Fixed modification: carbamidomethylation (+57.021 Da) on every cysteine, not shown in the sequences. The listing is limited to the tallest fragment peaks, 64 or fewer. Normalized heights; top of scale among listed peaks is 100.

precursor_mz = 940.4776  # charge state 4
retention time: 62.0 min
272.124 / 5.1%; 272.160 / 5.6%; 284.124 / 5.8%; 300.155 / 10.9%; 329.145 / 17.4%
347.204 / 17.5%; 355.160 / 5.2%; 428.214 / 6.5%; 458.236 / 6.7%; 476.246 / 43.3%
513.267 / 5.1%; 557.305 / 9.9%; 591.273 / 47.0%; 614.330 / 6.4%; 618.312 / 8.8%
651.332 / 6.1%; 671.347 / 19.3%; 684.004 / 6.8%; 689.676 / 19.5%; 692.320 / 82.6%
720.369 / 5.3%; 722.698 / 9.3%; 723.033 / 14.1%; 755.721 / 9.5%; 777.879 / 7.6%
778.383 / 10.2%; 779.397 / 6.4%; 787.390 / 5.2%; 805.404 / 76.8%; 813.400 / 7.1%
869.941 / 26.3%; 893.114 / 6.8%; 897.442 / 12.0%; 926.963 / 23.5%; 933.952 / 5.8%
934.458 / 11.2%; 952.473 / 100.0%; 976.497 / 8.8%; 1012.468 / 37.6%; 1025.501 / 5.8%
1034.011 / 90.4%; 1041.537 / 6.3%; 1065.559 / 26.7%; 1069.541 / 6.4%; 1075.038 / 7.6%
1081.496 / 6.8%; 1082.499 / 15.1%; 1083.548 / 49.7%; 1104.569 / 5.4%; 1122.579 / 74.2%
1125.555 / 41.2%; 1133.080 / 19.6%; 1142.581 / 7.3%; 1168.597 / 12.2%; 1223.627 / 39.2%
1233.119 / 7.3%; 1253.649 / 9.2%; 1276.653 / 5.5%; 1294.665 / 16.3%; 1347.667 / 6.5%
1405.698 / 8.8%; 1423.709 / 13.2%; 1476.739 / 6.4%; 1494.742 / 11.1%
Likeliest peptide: VTAERNPEDLKWDAINVDVVAEATGLFLTDETAR
Confidence: 99%
Monoisotopic mass: 3757.8799 Da; Precursor error: +0.4 ppm; Explained intensity: 93%; Protein's organism: Aliivibrio salmonicida
Annotated peaks:
347.204	y3
476.246	y4
591.273	y5
692.320	y6
805.404	y7
952.473	y8
1065.559	y9
1122.579	y10
1223.627	y11
1294.665	y12
1423.709	y13
1494.742	y14
272.160	b3
557.305	b5
671.347	b6
897.442	b8
1012.468	b9
1125.555	b10
1253.649	b11
720.369	b12++
777.879	b13++
813.400	b14++
869.941	b15++
926.963	b16++
618.312	b16+++
976.497	b17++
651.332	b17+++
1034.011	b18++
689.676	b18+++
1083.548	b19++
722.698	b19+++
1133.080	b20++
755.721	b20+++
1168.597	b21++
779.397	b21+++
1233.119	b22++
1347.667	b25++
458.236	y4-H2O
787.390	y7-H2O
934.458	y8-H2O
1104.569	y10-H2O
1276.653	y12-H2O
1405.698	y13-H2O
1476.739	y14-H2O
1025.501	b18-NH3++
1075.038	b19-NH3++
272.124	internal-AEA
300.155	internal-DAI
329.145	internal-NVD
428.214	internal-NVDV
723.033	b19+++ M+1
778.383	b13++ M+1

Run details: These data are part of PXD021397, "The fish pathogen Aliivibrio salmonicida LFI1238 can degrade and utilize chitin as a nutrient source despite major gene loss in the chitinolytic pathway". Source organism: Aliivibrio salmonicida LFI1238. The sample: strain: LFI1238; medium: minimal medium with 1% beta-chitin as sole carbon source; time: mid-exponential phase. The peptides result from digestion with trypsin. Instrument and fragmentation method: Q Exactive, HCD.